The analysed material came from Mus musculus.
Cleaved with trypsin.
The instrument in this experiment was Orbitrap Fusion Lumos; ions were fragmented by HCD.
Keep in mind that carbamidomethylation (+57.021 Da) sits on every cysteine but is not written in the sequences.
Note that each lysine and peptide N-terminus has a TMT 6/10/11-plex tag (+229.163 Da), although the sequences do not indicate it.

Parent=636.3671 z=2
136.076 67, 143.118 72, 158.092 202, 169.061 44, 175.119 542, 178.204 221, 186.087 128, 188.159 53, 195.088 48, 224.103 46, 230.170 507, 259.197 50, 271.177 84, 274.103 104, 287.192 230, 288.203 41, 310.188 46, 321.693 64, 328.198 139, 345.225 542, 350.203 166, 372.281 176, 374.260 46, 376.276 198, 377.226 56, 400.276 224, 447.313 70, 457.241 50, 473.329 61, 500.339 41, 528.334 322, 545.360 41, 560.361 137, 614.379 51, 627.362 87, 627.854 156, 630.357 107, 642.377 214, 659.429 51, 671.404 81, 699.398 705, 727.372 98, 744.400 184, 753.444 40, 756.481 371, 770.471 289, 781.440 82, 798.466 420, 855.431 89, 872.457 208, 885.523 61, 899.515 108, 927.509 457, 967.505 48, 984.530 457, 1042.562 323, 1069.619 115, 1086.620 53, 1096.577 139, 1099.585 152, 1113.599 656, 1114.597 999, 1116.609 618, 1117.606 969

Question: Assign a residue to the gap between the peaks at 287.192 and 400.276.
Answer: Observed difference: 113.084. Matching residue: leucine or isoleucine (L/I). Residue mass: 113.084.

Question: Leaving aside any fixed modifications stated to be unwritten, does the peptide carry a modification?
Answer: The answer is no.

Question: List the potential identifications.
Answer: GLQNGVEGLR
Match probability: 99%

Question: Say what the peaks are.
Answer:
158.092	y(1)-17
175.119	y(1)
230.170	tag ion
259.197	a(1)
271.177	y(2)-17
287.192	b(1)
288.203	y(2)
328.198	y(3)-17
345.225	y(3)
372.281	a(2)
400.276	b(2)
457.241	y(4)-17
500.339	a(3)
528.334	b(3)
614.379	a(4)
627.362	p-18^2
627.854	p-17^2
630.357	y(6)
642.377	b(4)
671.404	a(5)
699.398	b(5)
727.372	y(7)-17
744.400	y(7)
770.471	a(6)
781.440	b(6)-17
798.466	b(6)
855.431	y(8)-17
872.457	y(8)
899.515	a(7)
927.509	b(7)
967.505	b(8)-17
984.530	b(8)

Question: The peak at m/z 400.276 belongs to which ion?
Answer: The peak at m/z 400.276 comes from b(2), that is, the first 2 residues (GL), charge 1+.

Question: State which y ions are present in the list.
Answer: y1, y2, y3, y6, y7 and y8.